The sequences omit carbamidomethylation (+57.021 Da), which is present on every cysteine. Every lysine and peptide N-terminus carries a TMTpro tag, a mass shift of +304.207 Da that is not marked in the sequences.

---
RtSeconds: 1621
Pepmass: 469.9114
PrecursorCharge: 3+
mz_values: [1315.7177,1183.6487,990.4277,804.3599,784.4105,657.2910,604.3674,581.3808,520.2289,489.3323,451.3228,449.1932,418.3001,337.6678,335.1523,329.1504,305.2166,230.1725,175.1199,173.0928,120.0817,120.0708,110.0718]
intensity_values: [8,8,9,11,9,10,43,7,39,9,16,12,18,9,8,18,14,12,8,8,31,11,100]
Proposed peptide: LADFHANCR
Assignment confidence: high, 99%
Modifications: only the fixed ones
Chemical formula: C54[13C]7H95N17[15N]2O17S
Calculated mass: 1406.7050 Da
Precursor mass error: +5.3 ppm
Backbone bonds with an ion: 8 of 8
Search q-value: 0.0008
Identified fragments: 110.0718 [imm H], 120.0817 [imm F], 175.1199 [y1+], 305.2166 [tag ion], 329.1504 [y5++], 335.1523 [y2+], 418.3001 [b1+], 449.1932 [y3+], 489.3323 [b2+], 520.2289 [y4+], 604.3674 [b3+], 657.2910 [y5+], 804.3599 [y6+], 990.4277 [y8+]

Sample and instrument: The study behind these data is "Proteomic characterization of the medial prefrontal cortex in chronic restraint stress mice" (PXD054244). The specimen is from Mus musculus. Chronic restraint stress was used to model depression in mice, and proteins of the medial prefrontal cortex were compared between stressed and control mice by TMT-labelled quantitative proteomics. Differential proteins were analysed for functional enrichment, pointing to synaptic function, autophagy and Wnt2b/beta-catenin signalling. Medial prefrontal cortex lysed in SDS buffer with protease inhibitors, reduced with DTT, alkylated with iodoacetamide, acetone precipitated, digested, TMT labelled; LC-MS/MS on Orbitrap Fusion Lumos. Recorded for this sample: material: medial prefrontal cortex. Enzymatic digestion was performed using trypsin. Source instrument: Orbitrap Fusion Lumos.